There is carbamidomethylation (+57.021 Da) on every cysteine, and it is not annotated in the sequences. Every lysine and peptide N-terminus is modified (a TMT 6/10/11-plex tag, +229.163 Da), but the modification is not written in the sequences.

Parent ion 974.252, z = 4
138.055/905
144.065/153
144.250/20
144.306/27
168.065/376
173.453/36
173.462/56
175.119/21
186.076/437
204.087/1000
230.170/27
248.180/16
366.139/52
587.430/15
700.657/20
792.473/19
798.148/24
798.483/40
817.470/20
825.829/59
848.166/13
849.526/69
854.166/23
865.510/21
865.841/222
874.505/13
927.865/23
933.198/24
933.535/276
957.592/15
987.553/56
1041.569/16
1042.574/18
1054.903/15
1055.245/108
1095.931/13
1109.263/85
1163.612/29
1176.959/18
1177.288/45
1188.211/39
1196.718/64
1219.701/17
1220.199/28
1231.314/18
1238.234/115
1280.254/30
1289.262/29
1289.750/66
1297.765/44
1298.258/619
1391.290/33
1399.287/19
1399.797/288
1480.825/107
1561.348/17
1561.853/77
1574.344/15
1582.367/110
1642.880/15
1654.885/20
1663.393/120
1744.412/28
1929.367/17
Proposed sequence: KFDVNQLQN(+1501.56)TTIKR
Confidence: fairly high, 90%
Elemental formula: C156[13C]12H280N31[15N]3O69; Calculated monoisotopic mass: 3892.9760 Da; Matched intensity: 77%; Bond coverage: 4 of 13; Source protein: Angiotensin-converting enzyme (ACE, P12821); Measured neutral mass: 3892.979 Da; Order not shown by the fragments: F2-D3, V4-T11, I12-K13
What each peak is:
138.055/905 (oxonium HexNAc fragment)
144.065/153 (oxonium HexNAc fragment)
144.250/20 (unassigned)
144.306/27 (unassigned)
168.065/376 (oxonium HexNAc-2H2O)
173.453/36 (unassigned)
173.462/56 (unassigned)
175.119/21 (y1)
186.076/437 (oxonium HexNAc-H2O)
204.087/1000 (oxonium HexNAc)
230.170/27 (whole tag)
248.180/16 (unassigned)
366.139/52 (oxonium HexHexNAc)
587.430/15 (b1)
700.657/20 (unassigned)
792.473/19 (unassigned)
798.148/24 (Y0³⁺)
798.483/40 (Y0³⁺ isotope)
817.470/20 (unassigned)
825.829/59 (unassigned)
848.166/13 (unassigned)
849.526/69 (b3)
854.166/23 (unassigned)
865.510/21 (unassigned)
865.841/222 (Y1³⁺)
874.505/13 (b11²⁺)
927.865/23 (unassigned)
933.198/24 (unassigned)
933.535/276 (Y2³⁺)
957.592/15 (unassigned)
987.553/56 (Y3³⁺)
1041.569/16 (Y4³⁺)
1042.574/18 (unassigned)
1054.903/15 (unassigned)
1055.245/108 (unassigned)
1095.931/13 (unassigned)
1109.263/85 (unassigned)
1163.612/29 (unassigned)
1176.959/18 (unassigned)
1177.288/45 (unassigned)
1188.211/39 (unassigned)
1196.718/64 (Y0²⁺)
1219.701/17 (unassigned)
1220.199/28 (unassigned)
1231.314/18 (unassigned)
1238.234/115 (unassigned)
1280.254/30 (unassigned)
1289.262/29 (unassigned)
1289.750/66 (unassigned)
1297.765/44 (unassigned)
1298.258/619 (Y1²⁺)
1391.290/33 (unassigned)
1399.287/19 (unassigned)
1399.797/288 (Y2²⁺)
1480.825/107 (Y3²⁺)
1561.348/17 (unassigned)
1561.853/77 (Y4²⁺)
1574.344/15 (unassigned)
1582.367/110 (unassigned)
1642.880/15 (Y5²⁺)
1654.885/20 (unassigned)
1663.393/120 (unassigned)
1744.412/28 (unassigned)
1929.367/17 (unassigned)

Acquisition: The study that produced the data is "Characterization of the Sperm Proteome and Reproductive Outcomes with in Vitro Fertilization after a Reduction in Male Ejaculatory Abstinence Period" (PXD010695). In terms of species, the sample is from Homo sapiens. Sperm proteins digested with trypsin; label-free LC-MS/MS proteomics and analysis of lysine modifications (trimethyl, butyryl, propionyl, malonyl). Sample conditions: material: sperm from semen; clinical group: normal. Proteolysis: trypsin. Spectra were recorded on Orbitrap Fusion using HCD fragmentation.